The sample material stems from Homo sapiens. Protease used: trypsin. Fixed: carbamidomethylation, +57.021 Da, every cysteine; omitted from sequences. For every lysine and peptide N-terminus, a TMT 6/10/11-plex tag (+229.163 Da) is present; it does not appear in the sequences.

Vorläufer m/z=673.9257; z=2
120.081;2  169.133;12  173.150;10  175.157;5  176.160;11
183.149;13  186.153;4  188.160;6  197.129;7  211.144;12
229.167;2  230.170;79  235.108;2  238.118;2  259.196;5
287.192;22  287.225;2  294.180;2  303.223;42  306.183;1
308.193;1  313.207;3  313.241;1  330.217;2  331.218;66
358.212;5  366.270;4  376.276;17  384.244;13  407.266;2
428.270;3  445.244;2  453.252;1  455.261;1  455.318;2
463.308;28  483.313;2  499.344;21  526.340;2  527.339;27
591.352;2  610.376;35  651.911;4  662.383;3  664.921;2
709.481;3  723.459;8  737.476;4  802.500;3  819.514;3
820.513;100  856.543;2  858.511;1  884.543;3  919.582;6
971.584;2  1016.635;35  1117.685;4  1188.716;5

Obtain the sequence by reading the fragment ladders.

The precursor is at m/z 673.9257, its charge is 2+, and its neutral mass is 1345.837 Da.

y fragments, read from the C-terminus, starting with one water and one proton (19.018):
y1 376.276: +357.258 = K(+229.16)
y2 463.308: +87.032 = S
y3 610.376: +147.068 = F
y4 723.459: +113.083 = L/I
y5 820.513: +97.054 = P
y6 919.582: +99.069 = V
y7 1016.635: +97.053 = P
Going from the last y ion to the whole peptide (MH+): 330.21 = T with the terminal +229.16

Start at 1.007 (a proton) and follow the b series from the N-terminus:
b1 331.218: +330.211 = T with the terminal +229.16
b2 428.270: +97.052 = P
b3 527.339: +99.069 = V
b5 737.476: +210.137 = a gap that fits L/I + P (order open)
b6 884.543: +147.067 = F
b7 971.584: +87.041 = S
Whole peptide (MH+, less water) minus the last b ion: 357.25 = K(+229.16)

Match = TPVPLFSK, mass (calc.) = 1345.838 Da. These steps cannot tell L from I.

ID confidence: firm, 99%
Assignments:
- y(5), 820.513
- cleaved tag, 230.170
- b(1), 331.218
- a(1), 303.223
- y(3), 610.376
- y(7), 1016.635
- y(2), 463.308
- b(3), 527.339
- a(3), 499.344
- y(1), 376.276
- int PL-CO, 183.149
- int PV-CO, 169.133
- int PL, 211.144
- y(4), 723.459
- int PV, 197.129
- y(6), 919.582
- int PLF, 358.212
- b(5), 737.476
- y(5)-H2O, 802.500
- a(5), 709.481
- b(6), 884.543
- b(2), 428.270
- int PVP, 294.180
- int FS, 235.108
- precursor-H2O²⁺, 664.921
- int PVPL, 407.266
- int PLFS, 445.244
- b(7), 971.584
- Imm-F, 120.081